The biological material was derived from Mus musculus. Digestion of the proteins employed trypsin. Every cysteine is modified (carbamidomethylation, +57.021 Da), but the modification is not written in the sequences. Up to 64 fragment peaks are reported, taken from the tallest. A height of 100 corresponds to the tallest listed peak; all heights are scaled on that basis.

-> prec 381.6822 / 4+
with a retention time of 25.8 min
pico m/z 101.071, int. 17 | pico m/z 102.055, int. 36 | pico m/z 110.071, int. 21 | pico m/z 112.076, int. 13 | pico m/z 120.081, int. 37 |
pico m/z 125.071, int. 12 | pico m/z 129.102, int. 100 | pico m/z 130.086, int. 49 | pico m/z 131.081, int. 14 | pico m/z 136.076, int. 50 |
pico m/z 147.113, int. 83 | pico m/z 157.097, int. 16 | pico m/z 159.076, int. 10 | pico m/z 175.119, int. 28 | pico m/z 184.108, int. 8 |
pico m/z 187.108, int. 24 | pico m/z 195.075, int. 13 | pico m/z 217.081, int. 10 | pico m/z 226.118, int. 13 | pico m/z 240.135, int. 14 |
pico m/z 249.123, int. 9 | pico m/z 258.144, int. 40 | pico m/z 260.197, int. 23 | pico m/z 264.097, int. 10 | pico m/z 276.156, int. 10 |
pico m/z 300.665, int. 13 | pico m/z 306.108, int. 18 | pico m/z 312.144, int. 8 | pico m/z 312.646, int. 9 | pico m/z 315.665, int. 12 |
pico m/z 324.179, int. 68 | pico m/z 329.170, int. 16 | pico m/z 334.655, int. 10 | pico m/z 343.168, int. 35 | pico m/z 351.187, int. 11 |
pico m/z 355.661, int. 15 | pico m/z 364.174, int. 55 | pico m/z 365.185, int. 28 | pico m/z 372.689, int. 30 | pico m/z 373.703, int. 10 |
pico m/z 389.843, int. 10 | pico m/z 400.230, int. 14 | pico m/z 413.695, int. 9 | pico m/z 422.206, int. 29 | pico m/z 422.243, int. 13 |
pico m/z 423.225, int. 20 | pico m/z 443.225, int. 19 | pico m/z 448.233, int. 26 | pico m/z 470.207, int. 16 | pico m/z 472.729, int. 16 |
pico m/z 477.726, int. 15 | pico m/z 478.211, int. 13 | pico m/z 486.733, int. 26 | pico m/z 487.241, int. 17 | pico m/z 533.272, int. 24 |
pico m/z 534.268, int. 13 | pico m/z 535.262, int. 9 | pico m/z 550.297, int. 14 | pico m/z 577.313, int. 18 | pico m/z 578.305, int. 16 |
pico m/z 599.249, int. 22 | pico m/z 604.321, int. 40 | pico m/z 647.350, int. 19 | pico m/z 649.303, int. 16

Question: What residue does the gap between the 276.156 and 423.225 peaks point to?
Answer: Observed 147.069, residue mass 147.068, matched to phenylalanine (F).

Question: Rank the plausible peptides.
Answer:
#1 RRGETENEEFEK (secure, 99%)

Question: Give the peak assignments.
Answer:
147.113: y1
276.156: y2
423.225: y3
300.665: b5++
365.185: b6++
422.206: b7++
486.733: b8++
129.102: y1-H2O
130.086: y1-NH3
258.144: y2-H2O
413.695: b7-NH3++
477.726: b8-H2O++
478.211: b8-NH3++
102.055: immonium E
120.081: immonium F

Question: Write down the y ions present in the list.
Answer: y1, y2 and y3.

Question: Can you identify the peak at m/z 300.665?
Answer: At m/z 300.665 the ion is b5++, which denotes the first 5 residues (RRGET), charge 2+.

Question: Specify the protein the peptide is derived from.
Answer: Caldesmon 1 (Cald1, E9QA15), residues 518 to 529.

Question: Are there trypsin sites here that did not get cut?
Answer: 2 missed, following R1 and R2.